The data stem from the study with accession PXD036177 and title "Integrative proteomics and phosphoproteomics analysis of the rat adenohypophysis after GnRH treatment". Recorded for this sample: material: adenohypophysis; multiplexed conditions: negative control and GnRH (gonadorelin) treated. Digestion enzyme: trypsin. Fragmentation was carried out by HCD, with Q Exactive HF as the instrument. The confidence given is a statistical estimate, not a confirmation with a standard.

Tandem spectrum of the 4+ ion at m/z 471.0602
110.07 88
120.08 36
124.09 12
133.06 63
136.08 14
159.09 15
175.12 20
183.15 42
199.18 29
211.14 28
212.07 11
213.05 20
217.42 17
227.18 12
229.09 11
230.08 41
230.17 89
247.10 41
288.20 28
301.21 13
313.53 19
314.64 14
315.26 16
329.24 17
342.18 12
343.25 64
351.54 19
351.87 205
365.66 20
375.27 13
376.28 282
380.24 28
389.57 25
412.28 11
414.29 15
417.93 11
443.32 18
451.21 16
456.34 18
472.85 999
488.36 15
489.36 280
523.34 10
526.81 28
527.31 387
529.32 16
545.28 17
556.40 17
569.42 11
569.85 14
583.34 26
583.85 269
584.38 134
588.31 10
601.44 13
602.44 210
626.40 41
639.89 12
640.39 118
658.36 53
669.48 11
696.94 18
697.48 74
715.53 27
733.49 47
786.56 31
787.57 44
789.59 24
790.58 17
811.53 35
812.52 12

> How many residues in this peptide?
10 residues in total.

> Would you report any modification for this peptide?
Yes, the peptide bears a TMT 6/10/11-plex tag on the N-terminus, a TMT 6/10/11-plex tag on K3 and a TMT 6/10/11-plex tag on K10.

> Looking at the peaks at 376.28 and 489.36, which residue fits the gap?
Gap of 113.08 observed, consistent with residue mass 113.08 for leucine or isoleucine (L/I).

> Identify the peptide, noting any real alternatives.
[+229.1629]-VHK[+229.1629]DDLILLK[+229.1629] [99%]

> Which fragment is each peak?
110.07 (Imm-H), 199.18 (LI-CO internal), 227.18 (LI internal), 230.17 (tag ion), 313.53 (b4³⁺), 329.24 (b1), 351.87 (b5³⁺), 376.28 (y1), 389.57 (b6³⁺), 412.28 (b3²⁺), 489.36 (y2), 527.31 (b5²⁺), 583.85 (b6²⁺), 602.44 (y3), 640.39 (b7²⁺), 696.94 (b8²⁺), 715.53 (y4)

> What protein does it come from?
Syntaxin-17 (Stx17, Q9Z158), residues 79 to 88.

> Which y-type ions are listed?
y1, y2, y3 and y4.

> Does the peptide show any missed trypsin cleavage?
1 (after K3).

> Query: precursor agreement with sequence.
The m/z calculates to 471.0590, so the error is +2.6 ppm.